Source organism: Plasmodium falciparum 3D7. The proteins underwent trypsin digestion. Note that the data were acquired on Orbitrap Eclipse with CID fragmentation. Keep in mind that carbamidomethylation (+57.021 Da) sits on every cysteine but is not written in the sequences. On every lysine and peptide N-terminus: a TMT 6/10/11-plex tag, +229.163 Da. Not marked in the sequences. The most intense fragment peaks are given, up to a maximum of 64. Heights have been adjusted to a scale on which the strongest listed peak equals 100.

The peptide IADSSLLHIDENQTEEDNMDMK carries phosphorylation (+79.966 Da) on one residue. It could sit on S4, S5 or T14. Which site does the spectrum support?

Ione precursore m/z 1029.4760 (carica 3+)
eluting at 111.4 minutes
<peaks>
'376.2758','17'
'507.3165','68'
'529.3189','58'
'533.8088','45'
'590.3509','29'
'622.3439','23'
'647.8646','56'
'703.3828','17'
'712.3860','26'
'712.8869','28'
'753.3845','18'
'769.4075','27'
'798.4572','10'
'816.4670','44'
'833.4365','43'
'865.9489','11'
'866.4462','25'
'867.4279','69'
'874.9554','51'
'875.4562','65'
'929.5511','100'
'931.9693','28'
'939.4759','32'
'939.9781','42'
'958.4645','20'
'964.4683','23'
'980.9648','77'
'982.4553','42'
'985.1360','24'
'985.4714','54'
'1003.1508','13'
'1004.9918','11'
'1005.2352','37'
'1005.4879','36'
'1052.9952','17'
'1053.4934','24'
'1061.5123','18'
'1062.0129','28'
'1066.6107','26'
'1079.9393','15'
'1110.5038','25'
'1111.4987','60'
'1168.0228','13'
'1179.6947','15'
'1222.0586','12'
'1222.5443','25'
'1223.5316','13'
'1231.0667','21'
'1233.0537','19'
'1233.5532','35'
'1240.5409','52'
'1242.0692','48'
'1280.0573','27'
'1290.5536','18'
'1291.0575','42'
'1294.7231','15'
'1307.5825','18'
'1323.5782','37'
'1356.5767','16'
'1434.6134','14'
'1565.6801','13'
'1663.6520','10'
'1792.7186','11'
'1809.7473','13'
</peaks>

The site that agrees with b8^2 at 533.8088, b10^2 at 647.8646 and b7 at 929.5511 is T14 and not S5. b8^2 at 533.8088, b10^2 at 647.8646 and b7 at 929.5511 can be matched with the modification on T14, but not with it on S4. The modified site is T14, giving IADSSLLHIDENQT(ph)EEDNMDMK.

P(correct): 99%
Annotation: y1 = 376.2758, y2 = 507.3165, y3 = 622.3439, y4 = 753.3845, y5 = 867.4279, y6 = 982.4553, y7 = 1111.4987, y8 = 1240.5409, y11 = 1663.6520, b3 = 529.3189, b5 = 703.3828, b6 = 816.4670, b7 = 929.5511, b8 = 1066.6107, b8^2 = 533.8088, b9 = 1179.6947, b9^2 = 590.3509, b10 = 1294.7231, b10^2 = 647.8646, b11^2 = 712.3860, b12^2 = 769.4075, b13^2 = 833.4365, b16^2 = 1052.9952, b17^2 = 1110.5038, b20^2 = 1290.5536, y9-98 = 1323.5782, y11-98 = 1565.6801, y13-98 = 1809.7473, b6-18 = 798.4572, b14-98^2 = 874.9554, b15-98^2 = 939.4759, b17-98^2 = 1061.5123, b11^2 isotope = 712.8869, b14-98^2 isotope = 875.4562, b15-98^2 isotope = 939.9781, b16^2 isotope = 1053.4934, b17-98^2 isotope = 1062.0129, b20^2 isotope = 1291.0575